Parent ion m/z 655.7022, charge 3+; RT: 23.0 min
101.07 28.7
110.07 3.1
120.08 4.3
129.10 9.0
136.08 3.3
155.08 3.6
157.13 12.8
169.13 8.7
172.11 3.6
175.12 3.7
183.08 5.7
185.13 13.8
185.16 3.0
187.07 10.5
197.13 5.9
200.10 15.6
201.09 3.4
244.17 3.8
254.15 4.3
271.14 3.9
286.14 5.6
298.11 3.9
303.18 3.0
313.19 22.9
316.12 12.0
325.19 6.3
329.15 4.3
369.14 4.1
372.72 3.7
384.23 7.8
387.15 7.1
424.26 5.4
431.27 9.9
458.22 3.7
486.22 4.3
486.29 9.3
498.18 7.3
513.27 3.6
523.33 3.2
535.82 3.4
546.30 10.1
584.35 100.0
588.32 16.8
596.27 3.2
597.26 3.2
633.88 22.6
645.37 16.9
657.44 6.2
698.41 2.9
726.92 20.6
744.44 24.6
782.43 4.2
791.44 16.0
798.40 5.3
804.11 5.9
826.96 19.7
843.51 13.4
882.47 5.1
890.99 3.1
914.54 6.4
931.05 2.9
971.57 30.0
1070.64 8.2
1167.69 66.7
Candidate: LAQAEGEVPVGAVVVDKAGR (secure)
Intensity explained: 86%; Cleavages seen: 17 of 19; From protein: tRNA-specific adenosine deaminase (tadA, Q72BV6); Protein positions: 26-45; Organism: Nitratidesulfovibrio vulgaris; Neutral mass: 1964.085 Da
Ion assignments: y12 2+ at 584.35 | y12 at 1167.69 | y10 at 971.57 | Q immonium at 101.07 | y7 at 744.44 | b3 at 313.19 | y13 2+ at 633.88 | y15 2+ at 726.92 | y17 2+ at 826.96 | y6 at 645.37 | y16 2+ at 791.44 | internal AQ at 200.10 | b2 at 185.13 | y8 at 843.51 | a2 at 157.13 | internal EGE at 316.12 | internal EG at 187.07 | y5 at 546.30 | y4 at 431.27 | y10 2+ at 486.29 | internal VP-CO at 169.13 | y11 at 1070.64 | b4 at 384.23 | y9 at 914.54 | internal PVGA at 325.19 | internal VP at 197.13 | internal AE-H2O at 183.08 | internal GEV at 286.14 | b8 at 798.40 | y18-NH3 2+ at 882.47 | internal PVG at 254.15 | internal QAE at 329.15 | y16-H2O 2+ at 782.43 | internal EGE-H2O at 298.11 | internal AQA at 271.14 | y1 at 175.12 | y7 2+ at 372.72 | internal AQ-CO at 172.11 | b5 at 513.27 | internal AE at 201.09 | y11 2+ at 535.82 | internal PVGAVV at 523.33 | y18 2+ at 890.99 | y3 at 303.18 | y14 2+ at 698.41

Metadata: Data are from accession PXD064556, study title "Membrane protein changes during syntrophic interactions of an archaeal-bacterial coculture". Species listed for the study: Nitratidesulfovibrio vulgaris str. Hildenborough and Methanococcus maripaludis S2. Experimental condition: material: whole cells; medium: CCMA medium, anaerobic, 37 °C; time: stationary phase. The proteins underwent trypsin digestion. Instrument = Orbitrap Exploris 480; fragmentation = HCD.